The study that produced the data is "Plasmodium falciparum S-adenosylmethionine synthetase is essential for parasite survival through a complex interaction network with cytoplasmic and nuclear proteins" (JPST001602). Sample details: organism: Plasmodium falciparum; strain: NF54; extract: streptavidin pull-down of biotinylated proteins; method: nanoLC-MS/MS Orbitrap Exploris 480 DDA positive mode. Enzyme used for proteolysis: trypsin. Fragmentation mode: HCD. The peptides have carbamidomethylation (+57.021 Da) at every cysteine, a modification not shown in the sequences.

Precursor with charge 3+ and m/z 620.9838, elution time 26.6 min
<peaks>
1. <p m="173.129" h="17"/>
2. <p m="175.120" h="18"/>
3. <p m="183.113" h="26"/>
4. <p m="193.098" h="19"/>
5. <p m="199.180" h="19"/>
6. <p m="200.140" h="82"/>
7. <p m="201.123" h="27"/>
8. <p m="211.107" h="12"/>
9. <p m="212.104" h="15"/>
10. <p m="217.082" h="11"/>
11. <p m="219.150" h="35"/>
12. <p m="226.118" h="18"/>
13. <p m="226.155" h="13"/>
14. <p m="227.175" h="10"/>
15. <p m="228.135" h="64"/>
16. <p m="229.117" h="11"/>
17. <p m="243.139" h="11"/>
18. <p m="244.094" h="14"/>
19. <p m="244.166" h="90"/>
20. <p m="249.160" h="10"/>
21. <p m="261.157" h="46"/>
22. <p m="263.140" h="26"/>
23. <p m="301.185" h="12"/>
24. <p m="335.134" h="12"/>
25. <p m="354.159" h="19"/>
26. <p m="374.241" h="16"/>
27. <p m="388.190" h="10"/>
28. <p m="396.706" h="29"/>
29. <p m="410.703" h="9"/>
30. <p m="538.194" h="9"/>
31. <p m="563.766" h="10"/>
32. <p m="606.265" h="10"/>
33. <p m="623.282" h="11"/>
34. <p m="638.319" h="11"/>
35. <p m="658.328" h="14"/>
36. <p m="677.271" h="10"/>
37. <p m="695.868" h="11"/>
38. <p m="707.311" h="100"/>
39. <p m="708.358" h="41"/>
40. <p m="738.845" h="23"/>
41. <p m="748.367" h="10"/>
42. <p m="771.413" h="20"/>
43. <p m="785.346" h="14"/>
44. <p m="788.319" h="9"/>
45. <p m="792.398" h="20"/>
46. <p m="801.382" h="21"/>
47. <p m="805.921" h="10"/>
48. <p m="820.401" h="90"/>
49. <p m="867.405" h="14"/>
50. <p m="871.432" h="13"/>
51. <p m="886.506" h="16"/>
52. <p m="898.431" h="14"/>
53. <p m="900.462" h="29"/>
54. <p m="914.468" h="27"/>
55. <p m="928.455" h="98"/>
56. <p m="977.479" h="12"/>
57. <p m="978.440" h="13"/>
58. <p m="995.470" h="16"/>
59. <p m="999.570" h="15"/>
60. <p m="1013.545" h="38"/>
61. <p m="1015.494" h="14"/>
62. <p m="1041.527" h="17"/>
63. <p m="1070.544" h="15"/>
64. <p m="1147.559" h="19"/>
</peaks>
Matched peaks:
y2+	261.157
YGN internal	335.134
b7++	354.159
y3+	374.241
b8++	410.703
PDHAAN internal	606.265
b7+	707.311
y6+	708.358
a8+	792.398
b8+	820.401
y7+	871.432
y8+	928.455
y9+	1041.527
Top candidate: TPDHAANIIGYGNYINK
P(correct): 90%
Mods: none; Molecular formula: C83H125N23O26; Calculated monoisotopic mass: 1859.9166 Da; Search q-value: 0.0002; Observed mass: 1859.930 Da; Residues whose order the peaks leave open: T1-N7, G12-Y14, N16-K17